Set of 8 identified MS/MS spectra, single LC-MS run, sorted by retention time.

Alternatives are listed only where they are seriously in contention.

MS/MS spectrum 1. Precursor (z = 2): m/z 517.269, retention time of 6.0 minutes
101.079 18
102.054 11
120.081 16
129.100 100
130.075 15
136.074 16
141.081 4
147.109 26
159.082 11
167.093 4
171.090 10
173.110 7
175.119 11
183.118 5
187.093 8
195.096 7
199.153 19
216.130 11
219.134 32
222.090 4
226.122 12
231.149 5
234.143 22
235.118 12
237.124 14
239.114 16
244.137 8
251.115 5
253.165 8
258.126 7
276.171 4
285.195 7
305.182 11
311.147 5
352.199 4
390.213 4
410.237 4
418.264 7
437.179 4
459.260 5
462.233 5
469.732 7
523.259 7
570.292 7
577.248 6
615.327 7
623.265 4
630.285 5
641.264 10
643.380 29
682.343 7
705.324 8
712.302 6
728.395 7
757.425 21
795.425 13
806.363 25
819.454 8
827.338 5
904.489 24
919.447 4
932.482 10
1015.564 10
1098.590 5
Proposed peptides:
- THLDYVASK (0.90)
Calculated mass: 1032.5240 Da; Precursor neutral mass: 1032.523 Da
Assignments:
101.079 18 unknown
102.054 11 unknown
120.081 16 unknown
129.100 100 unknown
130.075 15 unknown
136.074 16 immonium Y
141.081 4 unknown
147.109 26 unknown
159.082 11 unknown
167.093 4 unknown
171.090 10 unknown
173.110 7 unknown
175.119 11 unknown
183.118 5 unknown
187.093 8 unknown
195.096 7 unknown
199.153 19 unknown
216.130 11 unknown
219.134 32 unknown
222.090 4 unknown
226.122 12 unknown
231.149 5 unknown
234.143 22 y(2)
235.118 12 unknown
237.124 14 unknown
239.114 16 b(2)
244.137 8 unknown
251.115 5 unknown
253.165 8 unknown
258.126 7 unknown
276.171 4 unknown
285.195 7 unknown
305.182 11 y(3)
311.147 5 unknown
352.199 4 b(3)
390.213 4 unknown
410.237 4 unknown
418.264 7 unknown
437.179 4 unknown
459.260 5 unknown
462.233 5 unknown
469.732 7 unknown
523.259 7 unknown
570.292 7 unknown
577.248 6 unknown
615.327 7 unknown
623.265 4 unknown
630.285 5 b(5)
641.264 10 unknown
643.380 29 unknown
682.343 7 y(6)
705.324 8 unknown
712.302 6 unknown
728.395 7 unknown
757.425 21 unknown
795.425 13 y(7)
806.363 25 unknown
819.454 8 unknown
827.338 5 unknown
904.489 24 unknown
919.447 4 unknown
932.482 10 y(8)
1015.564 10 unknown
1098.590 5 unknown

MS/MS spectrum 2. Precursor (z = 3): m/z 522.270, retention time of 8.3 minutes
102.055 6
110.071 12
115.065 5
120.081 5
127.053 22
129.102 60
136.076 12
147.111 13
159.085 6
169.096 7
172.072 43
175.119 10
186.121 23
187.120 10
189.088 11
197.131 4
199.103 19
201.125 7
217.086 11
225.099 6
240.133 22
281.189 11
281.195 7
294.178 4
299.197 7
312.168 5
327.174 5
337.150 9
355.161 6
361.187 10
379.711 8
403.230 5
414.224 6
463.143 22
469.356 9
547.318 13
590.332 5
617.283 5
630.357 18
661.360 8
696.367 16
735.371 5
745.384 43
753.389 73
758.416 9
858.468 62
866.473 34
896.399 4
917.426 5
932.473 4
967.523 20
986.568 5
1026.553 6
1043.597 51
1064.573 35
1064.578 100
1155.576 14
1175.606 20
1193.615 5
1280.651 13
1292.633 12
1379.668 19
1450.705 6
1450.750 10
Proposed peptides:
- GNISEPTIGYGSNKK (0.99)
Calculated mass: 1563.7893 Da; Precursor neutral mass: 1563.788 Da
Assignments:
102.055 6 immonium E
110.071 12 unknown
115.065 5 unknown
120.081 5 unknown
127.053 22 unknown
129.102 60 y(1)-H2O
136.076 12 immonium Y
147.111 13 y(1)
159.085 6 unknown
169.096 7 unknown
172.072 43 b(2)
175.119 10 unknown
186.121 23 unknown
187.120 10 unknown
189.088 11 unknown
197.131 4 unknown
199.103 19 unknown
201.125 7 unknown
217.086 11 unknown
225.099 6 unknown
240.133 22 unknown
281.189 11 unknown
281.195 7 unknown
294.178 4 unknown
299.197 7 unknown
312.168 5 unknown
327.174 5 unknown
337.150 9 unknown
355.161 6 b(4)-NH3
361.187 10 unknown
379.711 8 unknown
403.230 5 unknown
414.224 6 unknown
463.143 22 unknown
469.356 9 unknown
547.318 13 unknown
590.332 5 unknown
617.283 5 unknown
630.357 18 unknown
661.360 8 unknown
696.367 16 y(6)
735.371 5 unknown
745.384 43 y(14)-H2O(2+)
753.389 73 y(7)
758.416 9 unknown
858.468 62 unknown
866.473 34 y(8)
896.399 4 unknown
917.426 5 unknown
932.473 4 unknown
967.523 20 y(9)
986.568 5 unknown
1026.553 6 unknown
1043.597 51 unknown
1064.573 35 y(10)
1064.578 100 unknown
1155.576 14 unknown
1175.606 20 y(11)-H2O
1193.615 5 y(11)
1280.651 13 y(12)
1292.633 12 unknown
1379.668 19 unknown
1450.705 6 unknown
1450.750 10 unknown
Probably co-isolated: GKLDNLVER [z=2] - y(1) 175.119, y(3) 403.230, y(5) 630.357, y(7) 858.468, y(8) 986.568

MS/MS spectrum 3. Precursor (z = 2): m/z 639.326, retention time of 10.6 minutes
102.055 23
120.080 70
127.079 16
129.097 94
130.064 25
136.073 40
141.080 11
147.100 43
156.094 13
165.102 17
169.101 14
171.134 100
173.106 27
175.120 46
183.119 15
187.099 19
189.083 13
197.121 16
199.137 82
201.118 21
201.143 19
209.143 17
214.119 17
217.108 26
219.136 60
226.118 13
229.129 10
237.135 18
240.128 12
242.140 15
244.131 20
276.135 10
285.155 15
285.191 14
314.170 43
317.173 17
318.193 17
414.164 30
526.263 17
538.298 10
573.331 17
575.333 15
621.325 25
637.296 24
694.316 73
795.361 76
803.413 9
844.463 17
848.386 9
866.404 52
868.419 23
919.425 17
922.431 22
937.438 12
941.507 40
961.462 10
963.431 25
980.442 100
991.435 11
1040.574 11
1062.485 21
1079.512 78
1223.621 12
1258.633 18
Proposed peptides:
- VVVNATGPYSDR (0.99)
Calculated mass: 1276.6412 Da; Precursor neutral mass: 1276.637 Da
Assignments:
102.055 23 unknown
120.080 70 unknown
127.079 16 unknown
129.097 94 unknown
130.064 25 unknown
136.073 40 immonium Y
141.080 11 unknown
147.100 43 unknown
156.094 13 unknown
165.102 17 unknown
169.101 14 unknown
171.134 100 unknown
173.106 27 unknown
175.120 46 y(1)
183.119 15 unknown
187.099 19 unknown
189.083 13 unknown
197.121 16 unknown
199.137 82 unknown
201.118 21 unknown
201.143 19 unknown
209.143 17 unknown
214.119 17 unknown
217.108 26 unknown
219.136 60 unknown
226.118 13 unknown
229.129 10 unknown
237.135 18 unknown
240.128 12 unknown
242.140 15 unknown
244.131 20 unknown
276.135 10 unknown
285.155 15 internal-VNA
285.191 14 unknown
314.170 43 unknown
317.173 17 unknown
318.193 17 unknown
414.164 30 unknown
526.263 17 unknown
538.298 10 unknown
573.331 17 unknown
575.333 15 unknown
621.325 25 unknown
637.296 24 y(5)
694.316 73 y(6)
795.361 76 y(7)
803.413 9 unknown
844.463 17 unknown
848.386 9 y(8)-H2O
866.404 52 y(8)
868.419 23 unknown
919.425 17 unknown
922.431 22 unknown
937.438 12 unknown
941.507 40 unknown
961.462 10 unknown
963.431 25 y(9)-NH3
980.442 100 y(9)
991.435 11 unknown
1040.574 11 unknown
1062.485 21 y(10)-NH3
1079.512 78 y(10)
1223.621 12 unknown
1258.633 18 unknown

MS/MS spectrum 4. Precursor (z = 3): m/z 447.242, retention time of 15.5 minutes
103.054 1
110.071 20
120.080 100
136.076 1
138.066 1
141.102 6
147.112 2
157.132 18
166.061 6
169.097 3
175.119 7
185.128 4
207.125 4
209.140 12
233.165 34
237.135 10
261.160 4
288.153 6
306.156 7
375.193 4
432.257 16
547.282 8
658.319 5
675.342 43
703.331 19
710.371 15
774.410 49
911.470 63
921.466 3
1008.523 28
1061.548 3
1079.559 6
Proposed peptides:
- FIAPHVQDGSIR (0.99)
Calculated mass: 1338.7044 Da; Precursor neutral mass: 1338.704 Da
Assignments:
103.054 1 unknown
110.071 20 immonium H
120.080 100 immonium F
136.076 1 unknown
138.066 1 unknown
141.102 6 internal-AP-CO
147.112 2 unknown
157.132 18 internal-IA-CO
166.061 6 unknown
169.097 3 internal-AP
175.119 7 y(1)
185.128 4 internal-IA
207.125 4 unknown
209.140 12 internal-HV-CO
233.165 34 a(2)
237.135 10 internal-HV
261.160 4 b(2)
288.153 6 unknown
306.156 7 internal-APH
375.193 4 unknown
432.257 16 y(4)
547.282 8 y(5)
658.319 5 y(6)-NH3
675.342 43 y(6)
703.331 19 unknown
710.371 15 unknown
774.410 49 y(7)
911.470 63 y(8)
921.466 3 unknown
1008.523 28 y(9)
1061.548 3 y(10)-H2O
1079.559 6 y(10)

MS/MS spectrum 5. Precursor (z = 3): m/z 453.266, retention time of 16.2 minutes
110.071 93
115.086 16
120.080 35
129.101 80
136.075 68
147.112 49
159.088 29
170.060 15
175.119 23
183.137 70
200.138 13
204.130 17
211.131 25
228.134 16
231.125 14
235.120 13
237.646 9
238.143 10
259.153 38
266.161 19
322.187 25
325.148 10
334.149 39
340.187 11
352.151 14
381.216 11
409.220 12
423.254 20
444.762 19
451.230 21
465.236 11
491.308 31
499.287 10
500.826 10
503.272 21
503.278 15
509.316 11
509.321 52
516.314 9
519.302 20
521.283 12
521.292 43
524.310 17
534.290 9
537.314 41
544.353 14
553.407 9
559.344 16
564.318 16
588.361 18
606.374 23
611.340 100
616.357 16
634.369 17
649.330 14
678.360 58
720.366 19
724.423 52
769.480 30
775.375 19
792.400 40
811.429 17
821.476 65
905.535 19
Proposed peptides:
- KHGTIPLSTYLK (0.99)
Calculated mass: 1356.7765 Da; Precursor neutral mass: 1356.776 Da
Assignments:
110.071 93 immonium H
115.086 16 unknown
120.080 35 unknown
129.101 80 y(1)-H2O
136.075 68 immonium Y
147.112 49 y(1)
159.088 29 unknown
170.060 15 unknown
175.119 23 unknown
183.137 70 unknown
200.138 13 unknown
204.130 17 unknown
211.131 25 unknown
228.134 16 unknown
231.125 14 unknown
235.120 13 unknown
237.646 9 unknown
238.143 10 unknown
259.153 38 unknown
266.161 19 b(2)
322.187 25 unknown
325.148 10 unknown
334.149 39 unknown
340.187 11 unknown
352.151 14 internal-STY
381.216 11 unknown
409.220 12 internal-HGTI
423.254 20 unknown
444.762 19 unknown
451.230 21 unknown
465.236 11 internal-LSTY
491.308 31 unknown
499.287 10 unknown
500.826 10 unknown
503.272 21 unknown
503.278 15 unknown
509.316 11 unknown
509.321 52 a(5)
516.314 9 unknown
519.302 20 b(5)-H2O
521.283 12 unknown
521.292 43 unknown
524.310 17 y(4)
534.290 9 unknown
537.314 41 b(5)
544.353 14 unknown
553.407 9 unknown
559.344 16 unknown
564.318 16 unknown
588.361 18 unknown
606.374 23 a(6)
611.340 100 y(5)
616.357 16 b(6)-H2O
634.369 17 b(6)
649.330 14 unknown
678.360 58 unknown
720.366 19 unknown
724.423 52 y(6)
769.480 30 unknown
775.375 19 unknown
792.400 40 unknown
811.429 17 unknown
821.476 65 y(7)
905.535 19 unknown

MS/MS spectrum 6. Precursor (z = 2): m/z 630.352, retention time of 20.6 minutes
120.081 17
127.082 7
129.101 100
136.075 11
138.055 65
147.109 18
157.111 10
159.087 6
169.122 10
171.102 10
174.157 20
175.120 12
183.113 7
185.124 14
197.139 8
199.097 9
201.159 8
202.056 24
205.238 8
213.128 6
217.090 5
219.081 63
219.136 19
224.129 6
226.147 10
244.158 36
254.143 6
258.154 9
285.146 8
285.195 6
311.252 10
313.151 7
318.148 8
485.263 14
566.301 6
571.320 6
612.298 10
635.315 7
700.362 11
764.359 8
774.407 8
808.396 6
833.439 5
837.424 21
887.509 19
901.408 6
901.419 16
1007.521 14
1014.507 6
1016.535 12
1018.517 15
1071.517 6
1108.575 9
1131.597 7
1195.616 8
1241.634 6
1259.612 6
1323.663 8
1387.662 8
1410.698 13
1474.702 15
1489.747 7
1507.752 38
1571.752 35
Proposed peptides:
- KLNAAEFIEPK (0.90)
Calculated mass: 1258.6921 Da; Precursor neutral mass: 1258.689 Da
Assignments:
120.081 17 immonium F
127.082 7 unknown
129.101 100 y(1)-H2O
136.075 11 unknown
138.055 65 unknown
147.109 18 y(1)
157.111 10 unknown
159.087 6 unknown
169.122 10 unknown
171.102 10 unknown
174.157 20 unknown
175.120 12 unknown
183.113 7 unknown
185.124 14 unknown
197.139 8 unknown
199.097 9 unknown
201.159 8 unknown
202.056 24 unknown
205.238 8 unknown
213.128 6 unknown
217.090 5 unknown
219.081 63 unknown
219.136 19 unknown
224.129 6 unknown
226.147 10 unknown
244.158 36 unknown
254.143 6 unknown
258.154 9 unknown
285.146 8 unknown
285.195 6 unknown
311.252 10 unknown
313.151 7 unknown
318.148 8 unknown
485.263 14 unknown
566.301 6 y(10)(2+)
571.320 6 unknown
612.298 10 unknown
635.315 7 unknown
700.362 11 unknown
764.359 8 unknown
774.407 8 b(7)
808.396 6 unknown
833.439 5 y(7)
837.424 21 unknown
887.509 19 b(8)
901.408 6 unknown
901.419 16 unknown
1007.521 14 unknown
1014.507 6 unknown
1016.535 12 b(9)
1018.517 15 y(9)
1071.517 6 unknown
1108.575 9 unknown
1131.597 7 y(10)
1195.616 8 unknown
1241.634 6 unknown
1259.612 6 unknown
1323.663 8 unknown
1387.662 8 unknown
1410.698 13 unknown
1474.702 15 unknown
1489.747 7 unknown
1507.752 38 unknown
1571.752 35 unknown
Probably co-isolated: AM[Oxidation]VPSGASTGIHEALEM[Oxidation]R [z=3] - b(3) 318.148, y(5) 635.315, y(6) 764.359, y(7) 901.419, y(9) 1071.517, y(13) 1387.662

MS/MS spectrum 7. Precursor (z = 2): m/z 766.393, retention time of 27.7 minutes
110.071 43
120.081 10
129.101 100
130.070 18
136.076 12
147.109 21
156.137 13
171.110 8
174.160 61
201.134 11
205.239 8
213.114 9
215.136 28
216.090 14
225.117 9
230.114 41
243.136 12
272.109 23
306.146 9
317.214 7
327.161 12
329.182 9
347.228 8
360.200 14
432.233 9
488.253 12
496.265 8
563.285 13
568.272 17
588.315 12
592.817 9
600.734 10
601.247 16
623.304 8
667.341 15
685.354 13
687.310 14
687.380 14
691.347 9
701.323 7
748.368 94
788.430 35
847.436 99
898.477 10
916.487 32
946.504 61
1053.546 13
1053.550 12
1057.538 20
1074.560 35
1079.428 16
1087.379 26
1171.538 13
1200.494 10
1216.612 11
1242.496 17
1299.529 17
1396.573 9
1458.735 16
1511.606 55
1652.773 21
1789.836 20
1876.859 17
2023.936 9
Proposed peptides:
- ELSQQVVGQMDAVK (0.99)
Calculated mass: 1530.7712 Da; Precursor neutral mass: 1530.771 Da
Assignments:
110.071 43 unknown
120.081 10 unknown
129.101 100 unknown
130.070 18 unknown
136.076 12 unknown
147.109 21 unknown
156.137 13 unknown
171.110 8 unknown
174.160 61 unknown
201.134 11 unknown
205.239 8 unknown
213.114 9 unknown
215.136 28 unknown
216.090 14 unknown
225.117 9 unknown
230.114 41 unknown
243.136 12 b(2)
272.109 23 unknown
306.146 9 unknown
317.214 7 unknown
327.161 12 unknown
329.182 9 internal-LSQ
347.228 8 unknown
360.200 14 unknown
432.233 9 unknown
488.253 12 unknown
496.265 8 unknown
563.285 13 y(5)
568.272 17 b(5)-H2O
588.315 12 unknown
592.817 9 unknown
600.734 10 unknown
601.247 16 unknown
623.304 8 unknown
667.341 15 b(6)-H2O
685.354 13 b(6)
687.310 14 unknown
687.380 14 unknown
691.347 9 y(6)
701.323 7 unknown
748.368 94 y(7)
788.430 35 unknown
847.436 99 y(8)
898.477 10 unknown
916.487 32 unknown
946.504 61 y(9)
1053.546 13 unknown
1053.550 12 unknown
1057.538 20 y(10)-NH3
1074.560 35 y(10)
1079.428 16 unknown
1087.379 26 unknown
1171.538 13 unknown
1200.494 10 unknown
1216.612 11 unknown
1242.496 17 unknown
1299.529 17 unknown
1396.573 9 unknown
1458.735 16 unknown
1511.606 55 unknown
1652.773 21 unknown
1789.836 20 unknown
1876.859 17 unknown
2023.936 9 unknown

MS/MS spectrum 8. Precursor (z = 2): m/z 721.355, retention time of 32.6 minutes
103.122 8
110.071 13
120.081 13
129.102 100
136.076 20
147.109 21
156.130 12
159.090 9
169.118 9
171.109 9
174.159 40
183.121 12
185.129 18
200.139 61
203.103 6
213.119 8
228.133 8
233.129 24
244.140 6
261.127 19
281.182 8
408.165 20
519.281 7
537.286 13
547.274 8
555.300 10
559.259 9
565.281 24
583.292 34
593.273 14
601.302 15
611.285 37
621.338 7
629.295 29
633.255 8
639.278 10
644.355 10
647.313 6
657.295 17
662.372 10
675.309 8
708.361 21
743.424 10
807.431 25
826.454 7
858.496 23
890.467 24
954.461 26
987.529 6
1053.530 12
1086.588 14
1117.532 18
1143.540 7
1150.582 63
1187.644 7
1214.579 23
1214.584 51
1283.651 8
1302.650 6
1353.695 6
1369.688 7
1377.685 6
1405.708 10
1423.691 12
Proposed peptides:
- NIPYM[Oxidation]VSDVM[Oxidation]IK (0.99)
Calculated mass: 1440.6993 Da; Precursor neutral mass: 1440.695 Da
Assignments:
103.122 8 unknown
110.071 13 unknown
120.081 13 unknown
129.102 100 y(1)-H2O
136.076 20 immonium Y
147.109 21 unknown
156.130 12 unknown
159.090 9 unknown
169.118 9 unknown
171.109 9 unknown
174.159 40 unknown
183.121 12 unknown
185.129 18 unknown
200.139 61 a(2)
203.103 6 unknown
213.119 8 unknown
228.133 8 b(2)
233.129 24 unknown
244.140 6 unknown
261.127 19 unknown
281.182 8 unknown
408.165 20 unknown
519.281 7 unknown
537.286 13 unknown
547.274 8 unknown
555.300 10 unknown
559.259 9 y(9)(2+)
565.281 24 unknown
583.292 34 unknown
593.273 14 unknown
601.302 15 unknown
611.285 37 unknown
621.338 7 y(5)
629.295 29 unknown
633.255 8 unknown
639.278 10 unknown
644.355 10 unknown
647.313 6 unknown
657.295 17 unknown
662.372 10 unknown
675.309 8 unknown
708.361 21 y(6)
743.424 10 unknown
807.431 25 y(7)
826.454 7 unknown
858.496 23 unknown
890.467 24 y(8)-CH4SO
954.461 26 y(8)
987.529 6 unknown
1053.530 12 y(9)-CH4SO
1086.588 14 unknown
1117.532 18 y(9)
1143.540 7 unknown
1150.582 63 y(10)-CH4SO
1187.644 7 unknown
1214.579 23 y(10)
1214.584 51 unknown
1283.651 8 unknown
1302.650 6 unknown
1353.695 6 unknown
1369.688 7 unknown
1377.685 6 unknown
1405.708 10 unknown
1423.691 12 unknown

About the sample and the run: Protease: trypsin.